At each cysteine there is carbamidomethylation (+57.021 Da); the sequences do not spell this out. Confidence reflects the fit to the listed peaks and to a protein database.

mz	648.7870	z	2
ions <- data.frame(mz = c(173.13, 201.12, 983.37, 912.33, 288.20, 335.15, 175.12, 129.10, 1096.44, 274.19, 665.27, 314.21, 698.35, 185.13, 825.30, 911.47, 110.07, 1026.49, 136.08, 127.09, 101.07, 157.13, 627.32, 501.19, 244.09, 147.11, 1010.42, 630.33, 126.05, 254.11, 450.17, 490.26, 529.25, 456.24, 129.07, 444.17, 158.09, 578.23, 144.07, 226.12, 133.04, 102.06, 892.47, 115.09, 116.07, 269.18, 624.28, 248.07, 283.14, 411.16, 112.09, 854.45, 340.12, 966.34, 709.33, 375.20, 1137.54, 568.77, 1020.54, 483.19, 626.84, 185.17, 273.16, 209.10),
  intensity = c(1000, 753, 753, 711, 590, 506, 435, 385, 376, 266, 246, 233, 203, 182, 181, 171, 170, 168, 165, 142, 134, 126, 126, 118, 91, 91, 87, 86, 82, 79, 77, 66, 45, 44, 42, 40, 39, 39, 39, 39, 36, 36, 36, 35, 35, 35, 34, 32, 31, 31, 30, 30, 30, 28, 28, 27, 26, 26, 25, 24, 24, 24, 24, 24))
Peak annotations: y_1 +R 175.12, y_2 +C 335.15, y_3 +D 450.17, y_4 +Q 578.23, y_5 +S 665.27, y_6 +C 825.30, y_7 +S 912.33, y_8 +A 983.37, y_9 +I 1096.44, b_2 +SI 201.12, b_3 +I 314.21, y_1-NH3 158.09, y_8-NH3 966.34, y_8-H2O++ 483.19, a_2 173.13, int IA-CO 157.13, int IA 185.13, int QD 244.09, int SC 248.07, Imm-Q 101.07, Imm-R-NH3 112.09, Imm-C(cam) 133.04
Call: SIIASCSQDCR (99%)
PTMs: only the fixed ones
Molecular formula: C49H85N17O20S2
Theoretical neutral mass: 1295.5598 Da
Mass error: -0.3 ppm
Matched intensity: 61%
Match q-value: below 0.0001
From protein: Protein SEC13 homolog (DPMN_000425, A0A9D4MIZ0)
Species: Dreissena polymorpha
Observed mass: 1295.559 Da
Residues whose order the peaks leave open: S1-I2

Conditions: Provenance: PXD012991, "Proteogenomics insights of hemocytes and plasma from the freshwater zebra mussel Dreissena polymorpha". The specimen is from Dreissena polymorpha. Proteins were digested with trypsin. The mass spectrometer was Q Exactive.